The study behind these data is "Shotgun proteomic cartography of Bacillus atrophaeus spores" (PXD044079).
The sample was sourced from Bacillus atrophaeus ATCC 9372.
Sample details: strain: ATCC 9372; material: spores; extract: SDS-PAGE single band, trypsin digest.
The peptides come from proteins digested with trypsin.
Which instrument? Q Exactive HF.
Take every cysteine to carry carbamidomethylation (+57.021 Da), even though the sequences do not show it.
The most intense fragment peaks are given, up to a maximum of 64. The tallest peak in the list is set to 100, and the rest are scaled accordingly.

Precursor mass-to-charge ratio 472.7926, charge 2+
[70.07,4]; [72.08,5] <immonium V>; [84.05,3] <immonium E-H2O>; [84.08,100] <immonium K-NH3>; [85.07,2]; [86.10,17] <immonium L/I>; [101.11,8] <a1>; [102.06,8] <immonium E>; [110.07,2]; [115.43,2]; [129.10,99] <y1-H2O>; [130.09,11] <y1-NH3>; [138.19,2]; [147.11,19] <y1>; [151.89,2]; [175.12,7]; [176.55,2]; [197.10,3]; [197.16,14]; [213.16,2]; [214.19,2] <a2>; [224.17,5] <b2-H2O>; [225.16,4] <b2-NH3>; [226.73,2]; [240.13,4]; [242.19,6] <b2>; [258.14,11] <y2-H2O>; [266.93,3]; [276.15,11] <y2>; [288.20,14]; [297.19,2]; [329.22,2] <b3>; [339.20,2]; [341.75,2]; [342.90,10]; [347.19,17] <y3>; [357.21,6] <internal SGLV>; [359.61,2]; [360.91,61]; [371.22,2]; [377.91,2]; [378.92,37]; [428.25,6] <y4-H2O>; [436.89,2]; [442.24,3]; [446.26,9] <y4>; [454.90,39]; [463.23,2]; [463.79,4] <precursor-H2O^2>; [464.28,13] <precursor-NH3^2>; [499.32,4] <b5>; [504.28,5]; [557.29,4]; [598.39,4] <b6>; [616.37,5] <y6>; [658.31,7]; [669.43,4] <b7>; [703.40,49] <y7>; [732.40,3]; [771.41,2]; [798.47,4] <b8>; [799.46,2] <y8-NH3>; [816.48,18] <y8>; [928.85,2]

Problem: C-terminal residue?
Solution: K, that is, lysine.

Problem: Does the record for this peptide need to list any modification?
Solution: No modifications to list.

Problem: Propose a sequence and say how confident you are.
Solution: KLSGLVAEK
Estimated probability: 0.99

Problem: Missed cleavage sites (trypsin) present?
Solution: The chain stayed uncut after K1, which makes 1.

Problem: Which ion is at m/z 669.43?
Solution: Peak m/z 669.43 -> b7: the first 7 residues (KLSGLVA), charge 1+.

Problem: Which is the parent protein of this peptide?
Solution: Acyl-CoA dehydrogenase (BATR1942_02810, A0ABM5LUK9), residues 91 to 99.

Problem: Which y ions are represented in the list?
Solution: y1, y2, y3, y4, y6, y7 and y8.